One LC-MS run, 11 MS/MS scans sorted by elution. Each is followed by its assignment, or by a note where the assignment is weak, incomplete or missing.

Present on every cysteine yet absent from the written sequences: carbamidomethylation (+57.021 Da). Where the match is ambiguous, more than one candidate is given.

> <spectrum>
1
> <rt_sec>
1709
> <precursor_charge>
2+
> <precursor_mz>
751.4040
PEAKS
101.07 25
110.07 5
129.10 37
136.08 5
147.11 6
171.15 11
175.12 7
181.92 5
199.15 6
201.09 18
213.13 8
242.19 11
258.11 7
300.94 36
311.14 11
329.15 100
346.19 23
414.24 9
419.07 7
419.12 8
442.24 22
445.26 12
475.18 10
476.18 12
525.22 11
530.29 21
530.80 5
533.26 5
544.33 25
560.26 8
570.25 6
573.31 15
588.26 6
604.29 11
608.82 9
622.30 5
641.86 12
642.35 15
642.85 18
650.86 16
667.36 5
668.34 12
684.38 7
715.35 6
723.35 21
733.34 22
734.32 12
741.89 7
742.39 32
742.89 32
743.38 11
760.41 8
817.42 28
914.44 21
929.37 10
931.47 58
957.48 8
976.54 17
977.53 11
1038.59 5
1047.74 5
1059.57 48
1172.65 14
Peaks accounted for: 101.07 -> Q immonium, 171.15 -> VV-CO internal, 175.12 -> y1+, 199.15 -> VV internal, 201.09 -> b2+, 242.19 -> IK internal, 258.11 -> EQ internal, 311.14 -> b3-H2O+, 329.15 -> b3+, 346.19 -> y3+, 414.24 -> a4+, 442.24 -> b4+, 445.26 -> y4+, 530.29 -> y10++, 544.33 -> y5+, 641.86 -> y12-H2O++, 642.35 -> y12-NH3++, 642.85 -> y12-NH3++ isotope, 650.86 -> y12++, 667.36 -> b6-NH3+, 684.38 -> b6+, 741.89 -> prec-H2O++, 742.39 -> prec-NH3++, 742.89 -> prec-NH3++ isotope, 743.38 -> y7-NH3+, 760.41 -> y7+, 817.42 -> y8+, 914.44 -> y9-NH3+, 931.47 -> y9+, 957.48 -> b9+, 1059.57 -> y10+, 1172.65 -> y11+
Call: AEQIKNGTDVVGNR as its M+1 isotope 0.99

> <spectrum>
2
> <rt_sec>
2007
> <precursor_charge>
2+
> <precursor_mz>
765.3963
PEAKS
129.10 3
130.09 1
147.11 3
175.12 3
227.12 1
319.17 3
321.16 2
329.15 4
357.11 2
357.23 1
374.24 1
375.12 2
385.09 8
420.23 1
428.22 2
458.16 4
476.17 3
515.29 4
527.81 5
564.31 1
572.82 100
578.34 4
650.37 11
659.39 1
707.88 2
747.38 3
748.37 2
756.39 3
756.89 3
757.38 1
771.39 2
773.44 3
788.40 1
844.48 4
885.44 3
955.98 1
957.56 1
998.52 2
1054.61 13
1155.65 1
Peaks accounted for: 129.10 -> y1-H2O+, 130.09 -> y1-NH3+, 147.11 -> y1+, 357.11 -> b4-H2O+, 375.12 -> b4+, 428.22 -> LANE internal, 458.16 -> b5-H2O+, 476.17 -> b5+, 527.81 -> y9++, 578.34 -> y10++, 659.39 -> y5+, 707.88 -> y13++, 756.39 -> prec-H2O++, 756.89 -> prec-H2O++ isotope, 773.44 -> y6+, 844.48 -> y7+, 957.56 -> y8+, 1054.61 -> y9+, 1155.65 -> y10+
Call: N[Deamidated]GSDTPLANENIRK 0.99

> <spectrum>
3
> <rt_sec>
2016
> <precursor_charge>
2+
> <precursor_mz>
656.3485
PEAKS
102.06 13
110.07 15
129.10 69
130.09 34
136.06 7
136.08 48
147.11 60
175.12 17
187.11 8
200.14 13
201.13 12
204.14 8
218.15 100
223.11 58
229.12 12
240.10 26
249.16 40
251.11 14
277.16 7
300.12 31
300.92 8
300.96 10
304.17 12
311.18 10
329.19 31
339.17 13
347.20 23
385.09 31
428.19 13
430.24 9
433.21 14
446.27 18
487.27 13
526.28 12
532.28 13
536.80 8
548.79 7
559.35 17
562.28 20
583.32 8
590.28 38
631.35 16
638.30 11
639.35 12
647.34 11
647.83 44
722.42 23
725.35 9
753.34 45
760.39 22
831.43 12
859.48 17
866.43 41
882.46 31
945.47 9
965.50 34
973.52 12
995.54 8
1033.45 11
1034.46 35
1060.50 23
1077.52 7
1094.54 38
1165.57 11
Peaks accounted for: 102.06 -> E immonium, 110.07 -> H immonium, 129.10 -> y1-H2O+, 130.09 -> y1-NH3+, 136.08 -> Y immonium, 147.11 -> y1+, 200.14 -> y2-H2O+, 201.13 -> y2-NH3+, 218.15 -> y2+, 229.12 -> VE internal, 240.10 -> b2+, 249.16 -> YL-CO internal, 277.16 -> YL internal, 311.18 -> a3+, 329.19 -> y3-H2O+, 339.17 -> b3+, 347.20 -> y3+, 430.24 -> y7++, 446.27 -> y4+, 487.27 -> y8++, 536.80 -> y9++, 559.35 -> y5+, 562.28 -> a5+, 590.28 -> b5+, 647.34 -> prec-H2O++, 647.83 -> prec-NH3++, 722.42 -> y6+, 725.35 -> a6+, 753.34 -> b6+, 859.48 -> y7+, 866.43 -> b7+, 965.50 -> b8+, 973.52 -> y8+, 1077.52 -> b9-NH3+, 1094.54 -> b9+, 1165.57 -> b10+
Call: [Glu->pyro-Glu]-EQVNHYLVEAK 0.75

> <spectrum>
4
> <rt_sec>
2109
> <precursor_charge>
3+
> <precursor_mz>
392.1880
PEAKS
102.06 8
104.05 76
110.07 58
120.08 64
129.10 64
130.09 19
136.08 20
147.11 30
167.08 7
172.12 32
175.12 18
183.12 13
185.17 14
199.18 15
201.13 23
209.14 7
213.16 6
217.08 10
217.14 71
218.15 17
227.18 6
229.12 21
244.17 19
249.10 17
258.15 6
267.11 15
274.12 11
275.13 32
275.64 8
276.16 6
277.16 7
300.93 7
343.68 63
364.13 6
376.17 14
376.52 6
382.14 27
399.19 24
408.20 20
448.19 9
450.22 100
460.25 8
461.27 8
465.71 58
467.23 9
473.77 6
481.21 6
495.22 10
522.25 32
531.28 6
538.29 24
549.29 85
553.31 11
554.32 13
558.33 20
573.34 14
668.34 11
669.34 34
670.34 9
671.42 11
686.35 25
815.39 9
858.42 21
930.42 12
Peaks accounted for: 102.06 -> E immonium, 104.05 -> M immonium, 110.07 -> H immonium, 175.12 -> y1+, 201.13 -> ID-CO internal, 217.14 -> a2+, 229.12 -> ID internal, 249.10 -> EH-H2O internal, 267.11 -> EH internal, 343.68 -> y5++, 364.13 -> DEH-H2O internal, 376.17 -> y2-NH3+, 382.14 -> DEH internal, 399.19 -> y6-H2O++, 408.20 -> y6++, 450.22 -> y3+, 465.71 -> y7++, 481.21 -> DEHV internal, 495.22 -> IDEH internal, 522.25 -> y8++, 549.29 -> y4+, 686.35 -> y5+, 815.39 -> y6+, 930.42 -> y7+
Call: MIDEHVGW[Dioxidation]R 0.90

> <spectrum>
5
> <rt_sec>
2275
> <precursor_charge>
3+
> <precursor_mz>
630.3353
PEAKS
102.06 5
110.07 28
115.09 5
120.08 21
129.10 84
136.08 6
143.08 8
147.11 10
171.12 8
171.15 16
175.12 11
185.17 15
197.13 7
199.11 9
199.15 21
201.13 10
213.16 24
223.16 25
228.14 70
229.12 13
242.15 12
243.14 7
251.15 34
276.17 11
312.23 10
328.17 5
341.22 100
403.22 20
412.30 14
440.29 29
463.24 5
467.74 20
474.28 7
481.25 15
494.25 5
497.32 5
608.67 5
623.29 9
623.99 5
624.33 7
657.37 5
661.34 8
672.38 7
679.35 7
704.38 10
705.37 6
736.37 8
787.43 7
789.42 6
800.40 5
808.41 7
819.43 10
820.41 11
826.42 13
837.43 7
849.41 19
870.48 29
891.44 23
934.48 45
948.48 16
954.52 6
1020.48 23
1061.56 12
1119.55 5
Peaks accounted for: 102.06 -> E immonium, 110.07 -> H immonium, 120.08 -> F immonium, 175.12 -> y1+, 223.16 -> a2+, 251.15 -> b2+, 440.29 -> KPTI internal, 463.24 -> b4-H2O+, 467.74 -> y8++, 474.28 -> PTFK internal, 481.25 -> b4+, 494.25 -> y4+, 608.67 -> prec-CH4SO+++, 623.29 -> y5+, 623.99 -> prec-H2O+++, 624.33 -> prec-NH3+++, 661.34 -> b6-H2O+, 672.38 -> y12-CH4SO++, 679.35 -> b6+, 704.38 -> y12++, 736.37 -> y6+, 808.41 -> b7-H2O+, 819.43 -> y14++, 820.41 -> y7-NH3+, 826.42 -> b7+, 837.43 -> y7+, 870.48 -> y8-CH4SO+, 934.48 -> y8+, 954.52 -> b8+
Call: HLTEPTFKPTIEAM[Oxidation]TR as its M+1 isotope 0.99

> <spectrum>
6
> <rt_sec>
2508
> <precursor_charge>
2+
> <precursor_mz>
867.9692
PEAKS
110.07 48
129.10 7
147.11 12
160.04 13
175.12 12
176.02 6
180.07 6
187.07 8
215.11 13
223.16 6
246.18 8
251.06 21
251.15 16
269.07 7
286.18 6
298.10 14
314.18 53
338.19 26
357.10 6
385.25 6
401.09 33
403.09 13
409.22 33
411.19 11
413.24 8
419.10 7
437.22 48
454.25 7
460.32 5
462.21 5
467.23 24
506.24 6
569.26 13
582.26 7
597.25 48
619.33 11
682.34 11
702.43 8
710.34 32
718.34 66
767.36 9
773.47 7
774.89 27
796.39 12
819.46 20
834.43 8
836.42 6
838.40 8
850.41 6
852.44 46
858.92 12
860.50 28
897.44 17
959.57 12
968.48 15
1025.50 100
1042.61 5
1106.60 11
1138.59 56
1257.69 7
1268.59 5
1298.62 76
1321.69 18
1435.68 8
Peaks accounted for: 129.10 -> y1-H2O+, 147.11 -> y1+, 215.11 -> b2+, 246.18 -> y2+, 286.18 -> a3+, 314.18 -> b3+, 413.24 -> b4+, 460.32 -> y4+, 702.43 -> y6+, 773.47 -> y7+, 860.50 -> y8+, 959.57 -> y9+, 1042.61 -> y10-CH4SO+, 1106.60 -> y10+, 1257.69 -> y12-CH4SO+, 1321.69 -> y12+
Call: VDVVSQM[Oxidation]VSANQTLVK as its M+1 isotope 0.90

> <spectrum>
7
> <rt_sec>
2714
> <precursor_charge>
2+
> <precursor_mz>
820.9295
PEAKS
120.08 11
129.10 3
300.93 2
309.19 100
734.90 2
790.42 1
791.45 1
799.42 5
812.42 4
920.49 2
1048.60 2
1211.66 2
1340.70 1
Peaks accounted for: 120.08 -> F immonium, 734.90 -> y11++, 791.45 -> y6+, 812.42 -> prec-NH3++, 920.49 -> y7+, 1048.60 -> y8+, 1211.66 -> y9+, 1340.70 -> y10+
Call: [Carbamyl]-EKEYKEELFNLR 0.70

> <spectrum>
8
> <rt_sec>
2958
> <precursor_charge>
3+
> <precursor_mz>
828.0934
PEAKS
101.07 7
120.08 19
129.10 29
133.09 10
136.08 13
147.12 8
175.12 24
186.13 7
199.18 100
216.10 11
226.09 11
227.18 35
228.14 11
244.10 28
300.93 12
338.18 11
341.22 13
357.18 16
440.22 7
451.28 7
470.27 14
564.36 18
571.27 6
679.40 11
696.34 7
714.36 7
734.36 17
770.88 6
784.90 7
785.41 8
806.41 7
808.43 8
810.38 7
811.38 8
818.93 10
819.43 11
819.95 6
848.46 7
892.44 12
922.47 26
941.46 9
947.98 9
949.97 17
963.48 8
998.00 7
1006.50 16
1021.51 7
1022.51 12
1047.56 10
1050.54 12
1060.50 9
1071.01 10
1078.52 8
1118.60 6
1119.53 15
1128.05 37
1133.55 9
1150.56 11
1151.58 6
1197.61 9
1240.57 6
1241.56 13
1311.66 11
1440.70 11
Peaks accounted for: 101.07 -> Q immonium, 120.08 -> F immonium, 136.08 -> Y immonium, 175.12 -> y1+, 199.18 -> a2+, 216.10 -> SQ internal, 226.09 -> NE-H2O internal, 227.18 -> b2+, 228.14 -> IN internal, 244.10 -> NE internal, 338.18 -> y2+, 341.22 -> b3+, 357.18 -> INE internal, 451.28 -> y3+, 470.27 -> b4+, 564.36 -> y4+, 679.40 -> y5+, 714.36 -> y17+++, 784.90 -> y12++, 785.41 -> b7+, 808.43 -> y6+, 892.44 -> y14++, 922.47 -> y7+, 941.46 -> y15-NH3++, 949.97 -> y15++, 998.00 -> y16-NH3++, 1006.50 -> y16++, 1050.54 -> y8+, 1071.01 -> y17++, 1119.53 -> y18-NH3++, 1128.05 -> y18++, 1197.61 -> y9+, 1311.66 -> y10+, 1440.70 -> y11+
Call: LINELDSQKENFQNEDLLYR as its M+1 isotope 0.99

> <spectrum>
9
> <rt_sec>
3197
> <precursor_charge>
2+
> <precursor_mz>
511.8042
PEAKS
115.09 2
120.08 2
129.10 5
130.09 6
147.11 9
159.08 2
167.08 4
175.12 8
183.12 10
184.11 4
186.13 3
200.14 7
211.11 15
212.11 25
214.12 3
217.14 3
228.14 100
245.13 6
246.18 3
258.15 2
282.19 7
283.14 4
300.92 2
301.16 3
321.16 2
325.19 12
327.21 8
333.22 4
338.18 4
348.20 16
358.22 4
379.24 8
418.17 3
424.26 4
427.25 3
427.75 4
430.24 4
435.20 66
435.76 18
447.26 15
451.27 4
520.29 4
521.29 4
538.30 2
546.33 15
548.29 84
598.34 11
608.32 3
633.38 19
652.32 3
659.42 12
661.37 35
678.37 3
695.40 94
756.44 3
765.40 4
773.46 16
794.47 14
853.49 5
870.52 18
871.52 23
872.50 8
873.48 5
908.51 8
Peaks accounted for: 120.08 -> F immonium, 175.12 -> y1+, 200.14 -> a2+, 211.11 -> b2-NH3+, 228.14 -> b2+, 321.16 -> y2-NH3+, 327.21 -> b3+, 338.18 -> y2+, 348.20 -> y5++, 358.22 -> PFI internal, 424.26 -> b4+, 451.27 -> y3+, 598.34 -> y4+, 678.37 -> y5-NH3+, 695.40 -> y5+, 794.47 -> y6+, 908.51 -> y7+
Call: LNVPFIYR as its M+1 isotope 0.99

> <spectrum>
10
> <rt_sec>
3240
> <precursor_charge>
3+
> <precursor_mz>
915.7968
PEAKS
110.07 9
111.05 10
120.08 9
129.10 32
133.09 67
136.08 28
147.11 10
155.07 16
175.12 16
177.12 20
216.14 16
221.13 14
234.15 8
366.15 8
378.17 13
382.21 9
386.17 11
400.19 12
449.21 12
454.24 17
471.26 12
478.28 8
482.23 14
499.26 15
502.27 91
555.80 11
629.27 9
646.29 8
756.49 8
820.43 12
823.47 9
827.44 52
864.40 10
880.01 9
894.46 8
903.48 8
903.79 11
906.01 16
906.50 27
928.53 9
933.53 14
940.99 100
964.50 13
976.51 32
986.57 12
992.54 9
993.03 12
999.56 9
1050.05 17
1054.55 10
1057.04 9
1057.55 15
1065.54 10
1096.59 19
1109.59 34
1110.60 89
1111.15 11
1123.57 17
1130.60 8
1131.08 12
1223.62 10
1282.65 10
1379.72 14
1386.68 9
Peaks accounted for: 110.07 -> H immonium, 120.08 -> F immonium, 136.08 -> Y immonium, 175.12 -> y1+, 366.15 -> M[Oxidation]FA internal, 382.21 -> PGVQ internal, 386.17 -> GDNV internal, 400.19 -> b4+, 471.26 -> a5+, 482.23 -> b5-NH3+, 499.26 -> b5+, 502.27 -> y4+, 629.27 -> b6-NH3+, 646.29 -> b6+, 827.44 -> y7+, 864.40 -> b8+, 940.99 -> y17++, 964.50 -> y8+, 976.51 -> y18++, 1050.05 -> y19++, 1065.54 -> y9+, 1123.57 -> y20++, 1223.62 -> y11+, 1386.68 -> y12+
Call: IGDNVM[Oxidation]FAPGVQLYSATHPLDPTER as its M+1 isotope 0.99

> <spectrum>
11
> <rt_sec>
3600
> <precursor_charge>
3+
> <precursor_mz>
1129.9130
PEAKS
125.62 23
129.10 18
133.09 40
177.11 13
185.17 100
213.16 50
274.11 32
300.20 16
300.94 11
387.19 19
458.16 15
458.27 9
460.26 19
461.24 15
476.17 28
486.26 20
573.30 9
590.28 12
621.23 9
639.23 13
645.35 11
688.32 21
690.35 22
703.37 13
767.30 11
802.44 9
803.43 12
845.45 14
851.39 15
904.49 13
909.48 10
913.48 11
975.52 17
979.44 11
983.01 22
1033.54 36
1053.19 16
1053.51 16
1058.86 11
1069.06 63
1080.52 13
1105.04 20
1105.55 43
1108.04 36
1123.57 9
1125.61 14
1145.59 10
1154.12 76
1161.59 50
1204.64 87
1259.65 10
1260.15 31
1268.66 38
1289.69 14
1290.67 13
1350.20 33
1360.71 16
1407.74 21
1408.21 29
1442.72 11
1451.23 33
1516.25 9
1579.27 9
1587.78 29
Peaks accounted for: 129.10 -> y1-H2O+, 185.17 -> a2+, 213.16 -> b2+, 274.11 -> SGE internal, 300.20 -> b3+, 458.27 -> a5+, 460.26 -> y4+, 486.26 -> b5+, 573.30 -> b6+, 645.35 -> y12++, 688.32 -> b7+, 690.35 -> y6+, 803.43 -> y7+, 845.45 -> y16++, 851.39 -> b8+, 904.49 -> y8+, 909.48 -> y17++, 975.52 -> y9+, 979.44 -> b9+, 983.01 -> y18++, 1033.54 -> y19++, 1058.86 -> y30+++, 1069.06 -> y20++, 1105.04 -> b21-NH3++, 1105.55 -> b21-NH3++ isotope, 1123.57 -> prec-H2O+++, 1125.61 -> y21++, 1145.59 -> y22-NH3++, 1154.12 -> y22++, 1161.59 -> y11+, 1204.64 -> y23++, 1259.65 -> y24-H2O++, 1260.15 -> y24-NH3++, 1268.66 -> y24++, 1289.69 -> y12+, 1350.20 -> y25++, 1360.71 -> y13+, 1442.72 -> y27-NH3++, 1451.23 -> y27++, 1579.27 -> y30-NH3++, 1587.78 -> y30++
Call: LVSGESDYQTGLATFQSEIAKGEATLTENQAK as its M+1 isotope 0.99

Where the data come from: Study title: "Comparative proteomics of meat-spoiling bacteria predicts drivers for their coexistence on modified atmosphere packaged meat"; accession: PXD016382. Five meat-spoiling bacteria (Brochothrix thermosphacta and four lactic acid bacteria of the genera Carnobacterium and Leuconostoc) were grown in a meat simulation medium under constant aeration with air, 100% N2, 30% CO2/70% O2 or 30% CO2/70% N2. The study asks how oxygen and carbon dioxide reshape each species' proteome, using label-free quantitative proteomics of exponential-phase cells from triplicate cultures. Conditions of this sample: material: bacterial cells; medium: meat simulation medium; time: exponential growth phase. The protease here was trypsin. Which instrument and fragmentation? Q Exactive HF-X and HCD.